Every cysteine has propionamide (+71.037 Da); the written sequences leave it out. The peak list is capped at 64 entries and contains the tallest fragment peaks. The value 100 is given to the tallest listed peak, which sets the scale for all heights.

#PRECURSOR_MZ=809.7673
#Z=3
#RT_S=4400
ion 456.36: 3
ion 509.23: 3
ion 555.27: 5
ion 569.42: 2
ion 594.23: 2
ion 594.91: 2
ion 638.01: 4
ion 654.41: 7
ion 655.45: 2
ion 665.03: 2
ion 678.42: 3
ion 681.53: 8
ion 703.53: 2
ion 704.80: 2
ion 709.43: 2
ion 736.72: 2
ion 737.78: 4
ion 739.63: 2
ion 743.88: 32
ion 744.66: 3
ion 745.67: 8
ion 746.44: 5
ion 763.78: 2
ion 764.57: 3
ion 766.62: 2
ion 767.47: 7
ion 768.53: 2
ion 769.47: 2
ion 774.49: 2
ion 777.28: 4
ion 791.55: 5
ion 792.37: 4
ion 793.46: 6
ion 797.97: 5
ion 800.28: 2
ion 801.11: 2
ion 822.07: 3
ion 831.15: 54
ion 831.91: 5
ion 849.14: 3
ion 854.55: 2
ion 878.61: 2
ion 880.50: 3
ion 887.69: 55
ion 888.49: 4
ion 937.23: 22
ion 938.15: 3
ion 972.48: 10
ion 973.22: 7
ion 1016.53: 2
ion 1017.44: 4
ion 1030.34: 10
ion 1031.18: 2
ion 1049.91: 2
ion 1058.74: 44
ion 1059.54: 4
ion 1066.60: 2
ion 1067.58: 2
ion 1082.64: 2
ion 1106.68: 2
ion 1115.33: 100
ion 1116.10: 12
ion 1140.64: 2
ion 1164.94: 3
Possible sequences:
* VVLGDAVIGLESSGLHSN[Deamidated]GFSLVR, 95%
Elemental formula: C107H175N29O35
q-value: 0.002
Neutral mass: 2426.280 Da
Order not shown by the fragments: G9-L10, S13-L15, G19-R24
Peak identities:
* 678.42 = y(6)
* 793.46 = y(7)
* 880.50 = y(8)
* 1017.44 = y(9)
* 509.23 = y(9)²⁺
* 638.01 = y(12)²⁺
* 745.67 = y(14)²⁺
* 831.15 = y(16)²⁺
* 887.69 = y(17)²⁺
* 937.23 = y(18)²⁺
* 972.48 = y(19)²⁺
* 1030.34 = y(20)²⁺
* 1058.74 = y(21)²⁺
* 1115.33 = y(22)²⁺
* 743.88 = y(22)³⁺
* 555.27 = b(6)
* 654.41 = b(7)
* 767.47 = b(8)
* 1066.60 = b(11)
* 655.45 = b(7) 13C
* 768.53 = b(8) 13C

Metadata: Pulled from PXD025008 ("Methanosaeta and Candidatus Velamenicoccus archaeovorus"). Recorded for this sample: run type: fraction series; organism: Methanosaeta and Candidatus Velamenicoccus archaeovorus (enrichment culture); material: cells; medium: methanogenic medium with limonene as carbon source; extract: 10 000 S pellet (10kS cells); fraction: gel slice 02. Proteins were digested with trypsin. For these measurements the instrument was LTQ Orbitrap Velos and fragmentation was done by CID. Fragment m/z values are accurate only to about 0.5.